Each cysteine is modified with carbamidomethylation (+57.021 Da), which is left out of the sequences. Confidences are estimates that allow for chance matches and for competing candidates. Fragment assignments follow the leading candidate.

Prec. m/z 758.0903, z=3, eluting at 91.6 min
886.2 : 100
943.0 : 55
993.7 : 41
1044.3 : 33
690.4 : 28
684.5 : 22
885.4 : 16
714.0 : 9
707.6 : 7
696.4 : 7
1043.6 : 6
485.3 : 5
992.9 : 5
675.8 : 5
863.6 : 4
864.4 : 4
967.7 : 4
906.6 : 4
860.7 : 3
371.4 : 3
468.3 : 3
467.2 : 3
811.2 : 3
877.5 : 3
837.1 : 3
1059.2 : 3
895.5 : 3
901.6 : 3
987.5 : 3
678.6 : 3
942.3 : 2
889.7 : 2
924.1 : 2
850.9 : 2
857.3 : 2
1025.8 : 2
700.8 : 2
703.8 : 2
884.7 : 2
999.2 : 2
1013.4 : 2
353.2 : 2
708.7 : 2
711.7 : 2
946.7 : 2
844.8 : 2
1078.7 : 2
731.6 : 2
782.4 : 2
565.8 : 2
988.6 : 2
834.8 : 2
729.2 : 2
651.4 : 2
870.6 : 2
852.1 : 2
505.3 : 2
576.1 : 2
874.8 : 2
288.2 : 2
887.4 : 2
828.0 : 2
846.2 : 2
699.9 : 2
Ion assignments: y16++ (837.1), y18++ (943.0), y20++ (1043.6), y21-H2O+++ (714.0), b5-H2O (485.3), b8-H2O (782.4), b9-H2O (895.5), y20-H2O+++ or y20-NH3+++ (690.4), y17++ or a9 (885.4)
Suggested sequence: DATTNPSLILAASKKPQYAALV
Assignment confidence: very likely, 90%
Modified residues: none
Elemental formula: C102H170N26O32
Monoisotopic mass: 2271.2474 Da
Species: Schizosaccharomyces pombe
Observed mass: 2271.249 Da
Order not fixed by the main ion series: D1-A2, N5-P6, S7-V22

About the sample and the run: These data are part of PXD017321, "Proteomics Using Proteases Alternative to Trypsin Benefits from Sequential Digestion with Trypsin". The analysed material came from Schizosaccharomyces pombe OY26. For these measurements the instrument was LTQ Orbitrap Elite and fragmentation was done by CID. Fragments were measured at unit resolution, so match them within 0.5 m/z.